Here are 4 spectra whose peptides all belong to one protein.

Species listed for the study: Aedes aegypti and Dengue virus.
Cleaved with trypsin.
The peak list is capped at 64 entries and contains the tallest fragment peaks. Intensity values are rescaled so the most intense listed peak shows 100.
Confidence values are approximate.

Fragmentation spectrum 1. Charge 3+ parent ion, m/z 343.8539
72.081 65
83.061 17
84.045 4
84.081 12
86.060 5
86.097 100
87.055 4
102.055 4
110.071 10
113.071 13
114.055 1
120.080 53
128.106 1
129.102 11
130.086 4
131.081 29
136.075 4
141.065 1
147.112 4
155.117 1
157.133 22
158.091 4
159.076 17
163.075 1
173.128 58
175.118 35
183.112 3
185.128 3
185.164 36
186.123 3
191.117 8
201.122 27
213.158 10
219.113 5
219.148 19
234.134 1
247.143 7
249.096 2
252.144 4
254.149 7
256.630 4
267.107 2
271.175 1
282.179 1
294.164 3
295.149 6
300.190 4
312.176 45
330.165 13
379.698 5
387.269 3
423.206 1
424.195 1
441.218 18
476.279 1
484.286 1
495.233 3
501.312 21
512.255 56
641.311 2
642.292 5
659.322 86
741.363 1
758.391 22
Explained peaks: 86.097 = imm L/I; 659.322 = y5; 72.081 = imm V; 173.128 = internal SL-CO; 512.255 = y4; 120.080 = imm F; 312.176 = y2; 185.164 = internal LV-CO; 175.118 = y1; 131.081 = a2; 201.122 = internal SL; 758.391 = y6; 219.148 = internal VF-CO; 441.218 = y3; 159.076 = b2; 330.165 = y5^2; 110.071 = imm H; 213.158 = internal LV; 191.117 = internal FA-CO; 254.149 = b3-H2O; 247.143 = internal VF; 295.149 = y2-NH3; 642.292 = y5-NH3; 379.698 = y6^2; 219.113 = internal FA; 84.045 = imm E-H2O; 300.190 = internal SLV; 256.630 = y4^2; 158.091 = y1-NH3; 102.055 = imm E; 183.112 = internal SL-H2O; 495.233 = y4-NH3; 294.164 = y2-H2O; 267.107 = internal EH; 249.096 = internal EH-H2O; 641.311 = y5-H2O; 423.206 = y3-H2O; 424.195 = y3-NH3; 282.179 = internal SLV-H2O; 741.363 = y6-NH3; 141.065 = b2-H2O
Candidates: {"ASLVFAEHR": 0.99}

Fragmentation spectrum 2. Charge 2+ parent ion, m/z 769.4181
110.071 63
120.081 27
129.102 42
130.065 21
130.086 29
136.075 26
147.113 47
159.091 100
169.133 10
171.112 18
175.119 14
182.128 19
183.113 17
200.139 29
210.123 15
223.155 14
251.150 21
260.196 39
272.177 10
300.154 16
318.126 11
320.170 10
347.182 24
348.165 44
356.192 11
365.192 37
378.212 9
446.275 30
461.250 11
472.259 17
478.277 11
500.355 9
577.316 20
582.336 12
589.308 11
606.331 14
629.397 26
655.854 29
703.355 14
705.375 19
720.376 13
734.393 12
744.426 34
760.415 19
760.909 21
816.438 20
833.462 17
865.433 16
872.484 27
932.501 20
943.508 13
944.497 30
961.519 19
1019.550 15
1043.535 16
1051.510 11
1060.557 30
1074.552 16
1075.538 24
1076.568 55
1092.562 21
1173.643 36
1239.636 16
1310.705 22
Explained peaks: 159.091 = imm W; 110.071 = imm H; 147.113 = y1; 348.165 = b3-NH3; 129.102 = y1-H2O; 260.196 = y2; 365.192 = b3; 1173.643 = y9; 446.275 = y3; 1060.557 = y8; 944.497 = b8-NH3; 200.139 = a2; 655.854 = y10^2; 130.086 = y1-NH3; 1075.538 = b9-NH3; 347.182 = b3-H2O; 1310.705 = y10; 1092.562 = b9; 760.909 = p-NH3^2; 251.150 = internal HL; 816.438 = b7-NH3; 932.501 = y7; 577.316 = y4; 760.415 = p-H2O^2; 705.375 = y5; 961.519 = b8; 472.259 = b8-H2O^2; 833.462 = b7; 1074.552 = b9-H2O; 1043.535 = y8-NH3; 210.123 = b2-H2O; 606.331 = b5; 223.155 = internal HL-CO; 703.355 = b6-NH3; 943.508 = b8-H2O; 720.376 = b6; 356.192 = internal LQN; 478.277 = b4; 318.126 = internal MW; 589.308 = b5-NH3; 461.250 = b4-NH3
Candidates: {"QVHLQNIQMWIK": 0.99}

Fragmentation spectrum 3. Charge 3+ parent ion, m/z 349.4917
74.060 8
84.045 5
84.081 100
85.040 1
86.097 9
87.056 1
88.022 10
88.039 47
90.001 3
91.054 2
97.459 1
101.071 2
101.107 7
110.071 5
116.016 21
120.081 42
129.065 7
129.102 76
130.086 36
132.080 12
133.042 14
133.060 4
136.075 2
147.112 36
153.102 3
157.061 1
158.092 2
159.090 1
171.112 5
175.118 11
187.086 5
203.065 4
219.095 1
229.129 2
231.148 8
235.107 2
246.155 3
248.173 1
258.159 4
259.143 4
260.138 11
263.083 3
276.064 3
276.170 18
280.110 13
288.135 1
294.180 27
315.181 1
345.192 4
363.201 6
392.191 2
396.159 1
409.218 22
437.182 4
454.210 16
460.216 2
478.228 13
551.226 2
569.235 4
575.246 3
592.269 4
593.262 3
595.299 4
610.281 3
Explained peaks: 84.081 = imm K-NH3; 129.102 = y1-H2O; 88.039 = imm D; 120.081 = imm F; 147.112 = y1; 130.086 = y1-NH3; 294.180 = y2; 276.170 = b2; 454.210 = y3; 133.042 = imm C(cam); 478.228 = b4; 74.060 = y1^2; 101.107 = a1; 363.201 = b3; 259.143 = b2-NH3; 569.235 = y4; 258.159 = b2-H2O; 345.192 = b3-H2O; 437.182 = y3-NH3; 575.246 = b5-H2O; 551.226 = y4-H2O; 460.216 = b4-H2O; 248.173 = a2; 219.095 = y3-NH3^2
Candidates: {"KFSDDC[+57.0215]FK": 0.99}

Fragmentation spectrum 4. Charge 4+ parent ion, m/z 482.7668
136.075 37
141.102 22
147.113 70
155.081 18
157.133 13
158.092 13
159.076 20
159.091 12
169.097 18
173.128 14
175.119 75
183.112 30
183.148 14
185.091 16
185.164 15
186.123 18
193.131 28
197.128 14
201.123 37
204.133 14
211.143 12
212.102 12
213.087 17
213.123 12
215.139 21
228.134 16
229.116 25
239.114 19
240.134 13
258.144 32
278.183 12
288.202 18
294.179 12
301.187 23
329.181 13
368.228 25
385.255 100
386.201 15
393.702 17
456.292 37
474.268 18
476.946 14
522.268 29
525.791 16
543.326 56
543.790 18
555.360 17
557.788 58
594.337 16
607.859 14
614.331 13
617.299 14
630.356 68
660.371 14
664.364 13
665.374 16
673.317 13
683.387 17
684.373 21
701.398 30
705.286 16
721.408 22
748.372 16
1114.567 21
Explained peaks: 385.255 = y3; 175.119 = y1; 630.356 = y6; 557.788 = b10^2; 543.326 = y5; 456.292 = y4; 136.075 = imm Y; 201.123 = internal VT; 258.144 = internal VTG; 183.112 = internal VT-H2O; 701.398 = y7; 522.268 = b9^2; 193.131 = y3^2; 368.228 = y3-NH3; 141.102 = internal AP-CO; 684.373 = y7-NH3; 1114.567 = b10; 159.076 = internal TG; 169.097 = internal AP; 288.202 = y2; 393.702 = b6^2; 683.387 = y7-H2O; 594.337 = y17^3; 183.148 = internal PI-CO; 173.128 = internal VT-CO; 673.317 = b5; 614.331 = b11^2; 240.134 = internal VTG-H2O; 329.181 = internal VTGA; 158.092 = y1-NH3; 211.143 = internal PI
Candidates: {"M[+15.9949]KYPHLVTGAIASSAPIR": 0.99}

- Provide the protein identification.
  Lysosomal Pro-X carboxypeptidase (5579822, Q179R9, Aedes aegypti).

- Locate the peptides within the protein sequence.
  ASLVFAEHR (97-105), MKYPHLVTGAIASSAPIR (172-189), KFSDDCFK (372-379), QVHLQNIQMWIK (458-469).

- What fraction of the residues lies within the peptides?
  The covered part amounts to 47 of 476 residues (10%).